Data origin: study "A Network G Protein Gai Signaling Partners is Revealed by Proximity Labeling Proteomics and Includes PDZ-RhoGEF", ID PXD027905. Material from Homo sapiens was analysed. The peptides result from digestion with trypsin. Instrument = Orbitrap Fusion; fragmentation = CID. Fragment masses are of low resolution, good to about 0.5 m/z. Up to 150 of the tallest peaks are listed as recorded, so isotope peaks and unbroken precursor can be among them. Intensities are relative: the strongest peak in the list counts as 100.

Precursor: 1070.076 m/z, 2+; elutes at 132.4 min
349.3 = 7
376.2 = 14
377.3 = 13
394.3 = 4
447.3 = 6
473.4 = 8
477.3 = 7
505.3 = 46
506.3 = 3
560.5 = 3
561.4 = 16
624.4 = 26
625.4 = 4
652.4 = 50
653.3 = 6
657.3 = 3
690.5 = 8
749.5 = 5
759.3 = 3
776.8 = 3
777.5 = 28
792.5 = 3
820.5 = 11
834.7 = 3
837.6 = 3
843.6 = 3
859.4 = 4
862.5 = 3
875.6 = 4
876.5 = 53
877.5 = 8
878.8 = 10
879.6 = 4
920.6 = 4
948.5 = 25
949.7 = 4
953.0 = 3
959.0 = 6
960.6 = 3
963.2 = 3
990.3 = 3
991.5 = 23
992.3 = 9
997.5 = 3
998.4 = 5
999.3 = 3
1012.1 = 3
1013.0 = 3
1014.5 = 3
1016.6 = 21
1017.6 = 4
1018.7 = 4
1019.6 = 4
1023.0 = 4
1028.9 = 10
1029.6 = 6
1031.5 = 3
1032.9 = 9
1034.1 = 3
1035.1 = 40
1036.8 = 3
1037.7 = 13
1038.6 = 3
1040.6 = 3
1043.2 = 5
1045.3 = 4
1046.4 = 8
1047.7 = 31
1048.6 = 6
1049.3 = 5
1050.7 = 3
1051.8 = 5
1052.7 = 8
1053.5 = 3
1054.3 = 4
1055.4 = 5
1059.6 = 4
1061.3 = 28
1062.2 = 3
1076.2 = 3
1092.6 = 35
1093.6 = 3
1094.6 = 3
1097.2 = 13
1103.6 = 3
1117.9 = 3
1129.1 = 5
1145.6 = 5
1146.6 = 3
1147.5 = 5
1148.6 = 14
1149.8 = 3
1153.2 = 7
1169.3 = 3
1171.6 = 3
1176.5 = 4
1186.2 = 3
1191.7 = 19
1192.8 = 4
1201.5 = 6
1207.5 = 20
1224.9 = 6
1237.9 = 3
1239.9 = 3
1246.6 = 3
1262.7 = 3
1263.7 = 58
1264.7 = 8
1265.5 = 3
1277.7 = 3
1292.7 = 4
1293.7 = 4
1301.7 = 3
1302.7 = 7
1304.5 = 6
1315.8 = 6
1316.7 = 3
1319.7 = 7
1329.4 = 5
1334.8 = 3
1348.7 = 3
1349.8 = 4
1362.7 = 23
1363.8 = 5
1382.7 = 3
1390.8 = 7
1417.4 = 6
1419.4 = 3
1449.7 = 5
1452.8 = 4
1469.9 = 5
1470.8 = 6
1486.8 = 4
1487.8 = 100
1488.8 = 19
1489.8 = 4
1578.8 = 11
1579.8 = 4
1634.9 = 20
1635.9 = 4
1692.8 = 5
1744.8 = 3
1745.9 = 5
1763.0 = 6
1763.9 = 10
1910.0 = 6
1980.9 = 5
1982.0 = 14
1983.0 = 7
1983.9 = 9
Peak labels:
m/z 376.2: y1 +K(tmt)
m/z 447.3: y2 +A
m/z 561.4: y3 +N
m/z 690.5: y4 +E
m/z 777.5: y5 +S
m/z 876.5: y6 +V
m/z 991.5: y7 +D
m/z 1092.6: y8 +T
m/z 1191.7: y9 +V
m/z 1319.7: y10 +Q
m/z 1390.8: y11 +A
m/z 1487.8: y12 +P
m/z 1634.9: y13 +F
m/z 1763.0: y14 +Q
m/z 377.3: b1 +(tmt)-F
m/z 505.3: b2 +Q
m/z 652.4: b3 +F
m/z 749.5: b4 +P
m/z 820.5: b5 +A
m/z 948.5: b6 +Q
m/z 1047.7: b7 +V
m/z 1148.6: b8 +T
m/z 1263.7: b9 +D
m/z 1362.7: b10 +V
m/z 1449.7: b11 +S
m/z 1578.8: b12 +E
m/z 1692.8: b13 +N
m/z 1763.9: b14 +A
m/z 1301.7: y10-H2O
m/z 1302.7: y10-NH3
m/z 1469.9: y12-H2O
m/z 1470.8: y12-NH3
m/z 1744.8: y14-H2O
m/z 1029.6: b7-H2O
m/z 1246.6: b9-NH3
m/z 349.3: a1
m/z 477.3: a2
m/z 624.4: a3
m/z 792.5: a5
m/z 920.6: a6
m/z 1334.8: a10
m/z 1061.3: precursor-H2O^2+
m/z 506.3: b2 isotope
m/z 653.3: b3 isotope
m/z 877.5: y6 isotope
m/z 949.7: b6 isotope
m/z 992.3: y7 isotope
m/z 1048.6: b7 isotope
m/z 1093.6: y8 isotope
m/z 1149.8: b8 isotope
m/z 1192.8: y9 isotope
m/z 1264.7: b9 isotope
m/z 1363.8: b10 isotope
m/z 1488.8: y12 isotope
m/z 1579.8: b12 isotope
m/z 1635.9: y13 isotope
Candidates:
- (tmt)-FQFPAQVTDVSENAK(tmt) (99%)
Chemical formula: C91[13C]8H153N21[15N]2O29; Calculated mass: 2138.1414 Da; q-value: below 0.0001; Measured neutral mass: 2138.137 Da